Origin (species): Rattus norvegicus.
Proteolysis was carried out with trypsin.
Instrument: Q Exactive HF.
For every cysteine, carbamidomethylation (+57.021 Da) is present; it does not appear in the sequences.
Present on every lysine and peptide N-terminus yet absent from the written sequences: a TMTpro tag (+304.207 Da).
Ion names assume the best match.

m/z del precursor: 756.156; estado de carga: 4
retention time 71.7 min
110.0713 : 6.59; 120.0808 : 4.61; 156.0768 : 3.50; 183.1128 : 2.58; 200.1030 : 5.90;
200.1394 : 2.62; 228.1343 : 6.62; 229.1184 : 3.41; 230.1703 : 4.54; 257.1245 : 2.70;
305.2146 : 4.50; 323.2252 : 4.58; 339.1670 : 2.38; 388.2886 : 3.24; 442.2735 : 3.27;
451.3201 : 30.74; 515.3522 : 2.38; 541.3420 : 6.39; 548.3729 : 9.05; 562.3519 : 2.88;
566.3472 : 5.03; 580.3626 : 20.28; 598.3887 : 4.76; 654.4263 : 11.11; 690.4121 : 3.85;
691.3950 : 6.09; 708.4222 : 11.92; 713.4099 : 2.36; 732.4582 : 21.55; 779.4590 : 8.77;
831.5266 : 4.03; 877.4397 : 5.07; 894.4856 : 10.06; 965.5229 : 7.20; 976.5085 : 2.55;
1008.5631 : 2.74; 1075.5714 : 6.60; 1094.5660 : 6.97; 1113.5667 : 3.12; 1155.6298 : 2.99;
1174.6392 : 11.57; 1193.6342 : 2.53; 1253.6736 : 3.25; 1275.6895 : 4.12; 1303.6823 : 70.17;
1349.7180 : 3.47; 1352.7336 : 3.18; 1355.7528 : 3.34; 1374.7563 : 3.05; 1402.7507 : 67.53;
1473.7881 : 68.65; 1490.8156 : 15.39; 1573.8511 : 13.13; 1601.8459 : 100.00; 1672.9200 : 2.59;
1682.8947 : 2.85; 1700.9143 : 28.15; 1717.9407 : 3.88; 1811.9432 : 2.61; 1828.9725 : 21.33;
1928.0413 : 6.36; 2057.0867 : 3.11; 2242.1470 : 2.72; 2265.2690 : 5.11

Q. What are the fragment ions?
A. 200.10: int AQ; 200.14: int QV-CO; 228.13: int QV; 229.12: int EV; 305.21: tag ion; 451.32: y(1); 562.35: y(2)-H2O; 580.36: y(2); 690.41: y(3)-H2O; 691.40: y(3)-NH3; 708.42: y(3); 779.46: y(4); 894.49: y(5); 965.52: y(6); 1075.57: b(6); 1094.57: y(7); 1113.57: b(17)-NH3 2+; 1174.64: b(7); 1193.63: y(8); 1275.69: a(8); 1303.68: b(8); 1374.76: a(9); 1402.75: b(9); 1473.79: b(10); 1573.85: a(11); 1601.85: b(11); 1672.92: a(12); 1682.89: b(12)-H2O; 1700.91: b(12); 1811.94: b(13)-NH3; 1828.97: b(13); 1928.04: b(14); 2057.09: b(15)

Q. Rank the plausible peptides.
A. RQEVEEVEVAQVQVEADAQEK - 99%